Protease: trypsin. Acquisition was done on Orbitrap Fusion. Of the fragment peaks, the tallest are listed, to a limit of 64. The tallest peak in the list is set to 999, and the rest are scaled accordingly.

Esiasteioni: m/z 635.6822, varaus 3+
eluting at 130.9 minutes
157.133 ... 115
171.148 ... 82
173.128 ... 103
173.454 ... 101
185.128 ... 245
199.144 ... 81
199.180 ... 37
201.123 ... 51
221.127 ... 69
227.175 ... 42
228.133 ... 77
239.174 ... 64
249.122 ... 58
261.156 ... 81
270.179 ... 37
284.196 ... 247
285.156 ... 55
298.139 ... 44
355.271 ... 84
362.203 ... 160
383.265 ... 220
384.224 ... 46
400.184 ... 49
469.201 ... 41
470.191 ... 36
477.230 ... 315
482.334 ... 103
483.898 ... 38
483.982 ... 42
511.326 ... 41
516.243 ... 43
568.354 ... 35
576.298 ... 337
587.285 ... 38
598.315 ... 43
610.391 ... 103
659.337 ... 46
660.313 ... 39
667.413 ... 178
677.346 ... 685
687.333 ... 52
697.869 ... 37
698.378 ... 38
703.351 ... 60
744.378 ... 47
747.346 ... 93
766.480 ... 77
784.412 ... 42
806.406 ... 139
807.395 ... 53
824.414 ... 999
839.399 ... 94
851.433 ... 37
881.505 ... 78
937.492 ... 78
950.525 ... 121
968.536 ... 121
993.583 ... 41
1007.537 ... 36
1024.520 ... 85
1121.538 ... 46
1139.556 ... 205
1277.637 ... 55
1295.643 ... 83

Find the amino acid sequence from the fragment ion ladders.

The 3+ precursor ion, m/z 635.6822, has neutral mass 1904.025 Da.

y fragments, read from the C-terminus, starting with one water and one proton (19.018):
y2 261.156: +242.138 = a mass that would fit E + L/I, or K + N
y3 362.203: +101.047 = T
y4 477.230: +115.027 = D
y5 576.298: +99.068 = V
y6 677.346: +101.048 = T
y7 824.414: +147.068 = F
y8 937.492: +113.078 = L/I
y9 1024.520: +87.028 = S
y10 1139.556: +115.036 = D
y? 1295.643: +156.087 = a mass that would fit R, or G + V
From the last y ion up to MH+: 609.39 = a gap of unknown composition

b ions in order from the N-terminus, measured from a proton (1.007):
b2 185.128: +184.121 = a mass that would fit A + L/I
b3 284.196: +99.068 = V
b4 383.265: +99.069 = V
b5 482.334: +99.069 = V
b6 610.391: +128.057 = Q
b7 667.413: +57.022 = G
b8 766.480: +99.067 = V
b9 881.505: +115.025 = D
b10 968.536: +87.031 = S

Together the steps give [gap 184.121]VVVQGVDSLFTVDT[gap 242.138], with each open stretch written as its mass. Read L as L or I.

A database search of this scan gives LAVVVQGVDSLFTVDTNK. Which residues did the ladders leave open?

- LA: calculated 184.121, observed 184.121
- NK: calculated 242.138, observed 242.138
The peptide's calculated mass is 1904.025 Da.

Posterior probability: 0.99
Peak assignments: 261.156 y2, 362.203 y3, 477.230 y4, 576.298 y5, 677.346 y6, 824.414 y7, 937.492 y8, 1024.520 y9, 1139.556 y10, 1295.643 y12, 185.128 b2, 284.196 b3, 383.265 b4, 482.334 b5, 610.391 b6, 667.413 b7, 766.480 b8, 881.505 b9, 968.536 b10, 659.337 y6-H2O, 660.313 y6-NH3, 806.406 y7-H2O, 807.395 y7-NH3, 1121.538 y10-H2O, 1277.637 y12-H2O, 703.351 y13-H2O²⁺, 950.525 b10-H2O, 157.133 a2, 355.271 a4, 171.148 internal-VV-CO, 173.128 internal-SL-CO, 199.144 internal-VV, 201.123 internal-SL, 221.127 internal-FT-CO, 228.133 internal-VQ, 249.122 internal-FT, 270.179 internal-AVV, 285.156 internal-VQG, 384.224 internal-VVQG, 400.184 internal-QGVD